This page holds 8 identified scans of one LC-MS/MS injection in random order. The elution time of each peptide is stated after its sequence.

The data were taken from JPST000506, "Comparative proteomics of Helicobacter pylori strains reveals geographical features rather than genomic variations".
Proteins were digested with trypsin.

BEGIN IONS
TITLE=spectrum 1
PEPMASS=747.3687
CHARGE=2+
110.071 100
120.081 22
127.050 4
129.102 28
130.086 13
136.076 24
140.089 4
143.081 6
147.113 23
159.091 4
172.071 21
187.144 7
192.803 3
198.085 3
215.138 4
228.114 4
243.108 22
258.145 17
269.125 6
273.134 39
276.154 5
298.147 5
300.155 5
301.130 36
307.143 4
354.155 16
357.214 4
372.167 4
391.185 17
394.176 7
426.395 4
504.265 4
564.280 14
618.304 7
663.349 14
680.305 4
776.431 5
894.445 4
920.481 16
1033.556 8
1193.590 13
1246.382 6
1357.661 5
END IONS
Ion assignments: 147.113 = y_1 +K, 276.154 = y_2 +E, 391.185 = y_3 +D, 504.265 = y_4 +I, 618.304 = y_5 +N, 894.445 = y_7 +YL, 1193.590 = y_10 +ALD, 301.130 = b_2 +HY, 372.167 = b_3 +A, 129.102 = y_1-H2O, 130.086 = y_1-NH3, 258.145 = y_2-H2O, 354.155 = b_3-H2O, 273.134 = a_2, 300.155 = internal ALD, 110.071 = immonium H, 136.076 = immonium Y
Likeliest peptide: HYALDYLNIDEK
Certainty: almost certain
Retention time: 81.7 min

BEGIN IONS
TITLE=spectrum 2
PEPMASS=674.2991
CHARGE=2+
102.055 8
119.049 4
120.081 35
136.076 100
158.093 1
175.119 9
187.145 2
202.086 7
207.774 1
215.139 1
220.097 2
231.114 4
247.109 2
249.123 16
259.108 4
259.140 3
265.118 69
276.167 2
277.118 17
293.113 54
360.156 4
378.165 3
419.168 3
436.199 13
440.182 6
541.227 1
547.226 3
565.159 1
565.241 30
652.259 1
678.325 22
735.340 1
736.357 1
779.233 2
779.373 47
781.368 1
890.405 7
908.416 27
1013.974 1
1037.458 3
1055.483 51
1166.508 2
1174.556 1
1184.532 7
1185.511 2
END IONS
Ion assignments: 175.119 = y_1 +R, 276.167 = y_2 +T, 436.199 = y_3 +C[Carbamidomethyl], 565.241 = y_4 +E, 678.325 = y_5 +I, 779.373 = y_6 +T, 908.416 = y_7 +E, 1055.483 = y_8 +F, 1184.532 = y_9 +E, 293.113 = b_2 +YE, 440.182 = b_3 +F, 158.093 = y_1-NH3, 259.140 = y_2-NH3, 419.168 = y_3-NH3, 547.226 = y_4-H2O, 890.405 = y_7-H2O, 1166.508 = y_9-H2O, 652.259 = b_5-H2O, 265.118 = a_2, 187.145 = internal TI-CO, 215.139 = internal TI, 249.123 = internal EF-CO, 259.108 = internal EF-H2O, 277.118 = internal EF, 360.156 = internal FET-H2O, 378.165 = internal FET, 102.055 = immonium E, 120.081 = immonium F, 136.076 = immonium Y
Likeliest peptide: YEFETIEC[Carbamidomethyl]TR
Certainty: almost certain
Retention time: 29.5 min

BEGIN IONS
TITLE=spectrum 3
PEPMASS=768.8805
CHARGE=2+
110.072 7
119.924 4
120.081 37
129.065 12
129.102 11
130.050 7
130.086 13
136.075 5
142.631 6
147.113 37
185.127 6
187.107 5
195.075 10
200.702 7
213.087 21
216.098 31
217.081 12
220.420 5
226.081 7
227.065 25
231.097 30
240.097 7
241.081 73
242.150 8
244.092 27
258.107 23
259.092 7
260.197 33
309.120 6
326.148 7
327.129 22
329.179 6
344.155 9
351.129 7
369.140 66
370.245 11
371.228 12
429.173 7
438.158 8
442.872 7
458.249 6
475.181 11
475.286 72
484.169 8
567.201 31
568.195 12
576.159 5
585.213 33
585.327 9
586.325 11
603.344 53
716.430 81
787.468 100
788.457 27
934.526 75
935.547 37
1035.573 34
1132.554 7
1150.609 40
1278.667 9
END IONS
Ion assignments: 147.113 = y_1 +K, 260.197 = y_2 +L, 475.286 = y_4 +SQ, 603.344 = y_5 +Q, 716.430 = y_6 +L, 787.468 = y_7 +A, 934.526 = y_8 +F, 1035.573 = y_9 +T, 1150.609 = y_10 +D, 1278.667 = y_11 +Q, 259.092 = b_2 +EE, 129.102 = y_1-H2O, 130.086 = y_1-NH3, 370.245 = y_3-H2O, 371.228 = y_3-NH3, 241.081 = b_2-H2O, 369.140 = b_3-H2O, 484.169 = b_4-H2O, 585.213 = b_5-H2O, 231.097 = a_2, 185.127 = internal AL, 216.098 = internal QS, 217.081 = internal DT, 240.097 = internal EQ-H2O, 242.150 = internal LQ, 244.092 = internal QD, 258.107 = internal EQ, 326.148 = internal QSQ-H2O, 329.179 = internal LQS, 344.155 = internal QSQ, 120.081 = immonium F
Likeliest peptide: EEQDTFALQSQLK
Certainty: almost certain
Retention time: 38.7 min

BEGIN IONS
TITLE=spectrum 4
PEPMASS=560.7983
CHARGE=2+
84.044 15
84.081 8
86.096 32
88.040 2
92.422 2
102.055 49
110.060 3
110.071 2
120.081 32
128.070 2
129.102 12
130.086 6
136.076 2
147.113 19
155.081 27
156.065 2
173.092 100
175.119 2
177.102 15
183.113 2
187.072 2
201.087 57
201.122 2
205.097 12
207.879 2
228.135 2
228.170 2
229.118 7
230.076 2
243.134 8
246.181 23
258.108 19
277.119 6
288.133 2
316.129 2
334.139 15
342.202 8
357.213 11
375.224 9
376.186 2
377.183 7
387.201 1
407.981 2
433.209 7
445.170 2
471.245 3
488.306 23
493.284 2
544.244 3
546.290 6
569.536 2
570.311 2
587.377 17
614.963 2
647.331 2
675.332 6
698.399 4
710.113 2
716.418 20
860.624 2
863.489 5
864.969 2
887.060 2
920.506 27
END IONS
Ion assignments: 147.113 = y_1 +K, 246.181 = y_2 +V, 375.224 = y_3 +E, 488.306 = y_4 +L, 587.377 = y_5 +V, 716.418 = y_6 +E, 863.489 = y_7 +F, 920.506 = y_8 +G, 201.087 = b_2 +AE, 258.108 = b_3 +G, 129.102 = y_1-H2O, 130.086 = y_1-NH3, 228.170 = y_2-H2O, 357.213 = y_3-H2O, 173.092 = a_2, 177.102 = internal GF-CO, 187.072 = internal EG, 201.122 = internal EV-CO, 205.097 = internal GF, 229.118 = internal EV, 243.134 = internal LE, 277.119 = internal FE, 316.129 = internal EGF-H2O, 334.139 = internal EGF, 342.202 = internal EVL, 376.186 = internal FEV, 433.209 = internal GFEV, 471.245 = internal EVLE, 84.044 = immonium E-H2O, 84.081 = immonium K-NH3, 86.096 = immonium L/I, 102.055 = immonium E, 120.081 = immonium F
Likeliest peptide: AEGFEVLEVK
Certainty: almost certain
Retention time: 67.9 min

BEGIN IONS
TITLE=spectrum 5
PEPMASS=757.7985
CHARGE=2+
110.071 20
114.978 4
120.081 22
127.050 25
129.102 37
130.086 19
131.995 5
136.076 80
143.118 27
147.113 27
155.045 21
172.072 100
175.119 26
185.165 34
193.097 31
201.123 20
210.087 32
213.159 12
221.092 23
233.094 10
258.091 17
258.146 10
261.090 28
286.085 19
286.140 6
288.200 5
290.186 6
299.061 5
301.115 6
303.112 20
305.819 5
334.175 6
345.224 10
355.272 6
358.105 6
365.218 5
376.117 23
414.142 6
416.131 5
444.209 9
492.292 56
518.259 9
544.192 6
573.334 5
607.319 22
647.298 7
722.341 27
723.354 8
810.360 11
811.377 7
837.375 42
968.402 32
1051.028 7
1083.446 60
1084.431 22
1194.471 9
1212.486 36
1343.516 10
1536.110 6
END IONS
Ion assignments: 175.119 = y_1 +R, 288.200 = y_2 +L, 345.224 = y_3 +G, 492.292 = y_4 +F, 607.319 = y_5 +D, 722.341 = y_6 +D, 837.375 = y_7 +D, 1083.446 = y_9 +DM, 1212.486 = y_10 +E, 1343.516 = y_11 +M, 172.072 = b_2 +GN, 303.112 = b_3 +M, 1194.471 = y_10-H2O, 155.045 = b_2-NH3, 286.085 = b_3-NH3, 414.142 = b_4-H2O, 233.094 = internal ME-CO, 261.090 = internal ME, 358.105 = internal MED-H2O, 376.117 = internal MED, 120.081 = immonium F
Likeliest peptide: GNMEDMDDDFGLR
Certainty: almost certain
Retention time: 89.5 min

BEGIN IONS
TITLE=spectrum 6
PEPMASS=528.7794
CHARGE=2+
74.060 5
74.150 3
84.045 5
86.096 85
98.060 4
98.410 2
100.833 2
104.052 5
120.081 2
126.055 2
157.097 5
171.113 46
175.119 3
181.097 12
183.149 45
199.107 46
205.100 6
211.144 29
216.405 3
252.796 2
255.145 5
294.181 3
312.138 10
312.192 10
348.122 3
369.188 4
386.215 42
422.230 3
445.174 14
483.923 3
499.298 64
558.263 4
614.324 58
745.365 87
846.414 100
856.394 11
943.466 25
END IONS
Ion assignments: 175.119 = y_1 +R, 386.215 = y_4 +GGP, 499.298 = y_5 +I, 614.324 = y_6 +D, 745.365 = y_7 +M, 846.414 = y_8 +T, 943.466 = y_9 +P, 211.144 = b_2 +LP, 312.192 = b_3 +T, 558.263 = b_5 +MD, 255.145 = y_2-NH3, 369.188 = y_4-NH3, 294.181 = b_3-H2O, 183.149 = a_2, 171.113 = internal IG, 181.097 = internal PT-H2O, 199.107 = internal PT, 348.122 = internal TMD, 445.174 = internal PTMD, 74.060 = immonium T, 86.096 = immonium L/I, 104.052 = immonium M
Likeliest peptide: LPTMDIGGPR
Certainty: almost certain
Retention time: 19.2 min

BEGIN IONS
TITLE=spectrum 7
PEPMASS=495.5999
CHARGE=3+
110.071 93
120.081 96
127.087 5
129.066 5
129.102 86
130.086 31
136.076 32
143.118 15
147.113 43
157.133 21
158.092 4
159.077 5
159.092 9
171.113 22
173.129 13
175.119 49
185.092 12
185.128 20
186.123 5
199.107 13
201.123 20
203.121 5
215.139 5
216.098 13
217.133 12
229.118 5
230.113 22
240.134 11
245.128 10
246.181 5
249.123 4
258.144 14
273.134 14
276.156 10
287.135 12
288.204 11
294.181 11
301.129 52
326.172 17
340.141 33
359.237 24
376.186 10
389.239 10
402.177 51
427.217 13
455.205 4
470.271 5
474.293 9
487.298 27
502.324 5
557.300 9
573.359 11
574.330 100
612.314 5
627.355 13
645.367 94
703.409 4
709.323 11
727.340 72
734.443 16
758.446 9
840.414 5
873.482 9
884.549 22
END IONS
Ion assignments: 175.119 = y_1 +R, 288.204 = y_2 +I, 359.237 = y_3 +A, 487.298 = y_4 +Q, 574.330 = y_5 +S, 645.367 = y_6 +A, 758.446 = y_7 +I, 873.482 = y_8 +D, 301.129 = b_2 +HY, 402.177 = b_3 +T, 612.314 = b_5 +PL, 727.340 = b_6 +D, 158.092 = y_1-NH3, 470.271 = y_4-NH3, 557.300 = y_5-NH3, 627.355 = y_6-H2O, 709.323 = b_6-H2O, 273.134 = a_2, 157.133 = internal IA-CO, 159.077 = internal AS, 171.113 = internal TP-CO, 185.128 = internal IA, 199.107 = internal TP, 201.123 = internal LD-CO, 216.098 = internal SQ, 229.118 = internal LD, 287.135 = internal ASQ, 326.172 = internal PLD, 427.217 = internal TPLD, 110.071 = immonium H, 136.076 = immonium Y
Likeliest peptide: HYTPLDIASQAIR
Certainty: almost certain
Retention time: 81.7 min

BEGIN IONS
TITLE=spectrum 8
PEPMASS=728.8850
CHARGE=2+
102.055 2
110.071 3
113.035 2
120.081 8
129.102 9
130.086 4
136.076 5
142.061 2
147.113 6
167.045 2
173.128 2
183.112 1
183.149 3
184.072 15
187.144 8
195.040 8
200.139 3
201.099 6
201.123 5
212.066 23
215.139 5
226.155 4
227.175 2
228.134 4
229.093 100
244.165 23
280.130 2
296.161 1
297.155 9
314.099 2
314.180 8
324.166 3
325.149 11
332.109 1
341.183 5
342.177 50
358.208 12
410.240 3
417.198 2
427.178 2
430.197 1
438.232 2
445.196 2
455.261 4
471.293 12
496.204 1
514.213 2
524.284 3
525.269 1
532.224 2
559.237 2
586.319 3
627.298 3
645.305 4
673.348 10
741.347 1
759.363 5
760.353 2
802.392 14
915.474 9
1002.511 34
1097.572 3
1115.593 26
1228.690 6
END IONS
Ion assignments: 147.113 = y_1 +K, 244.165 = y_2 +P, 358.208 = y_3 +N, 471.293 = y_4 +L, 586.319 = y_5 +D, 673.348 = y_6 +S, 802.392 = y_7 +E, 915.474 = y_8 +I, 1002.511 = y_9 +S, 1115.593 = y_10 +L, 229.093 = b_2 +NN, 342.177 = b_3 +I, 455.261 = b_4 +L, 129.102 = y_1-H2O, 130.086 = y_1-NH3, 226.155 = y_2-H2O, 341.183 = y_3-NH3, 212.066 = b_2-NH3, 324.166 = b_3-H2O, 325.149 = b_3-NH3, 438.232 = b_4-NH3, 524.284 = b_5-H2O, 525.269 = b_5-NH3, 201.099 = a_2, 314.180 = a_3, 173.128 = internal LS-CO, 183.112 = internal LS-H2O, 200.139 = internal NI-CO, 201.123 = internal LS, 227.175 = internal IL, 228.134 = internal NI, 314.099 = internal ESD-H2O, 332.109 = internal ESD, 417.198 = internal SIES, 102.055 = immonium E
Likeliest peptide: NNILSIESDLNPK
Certainty: almost certain
Retention time: 103.9 min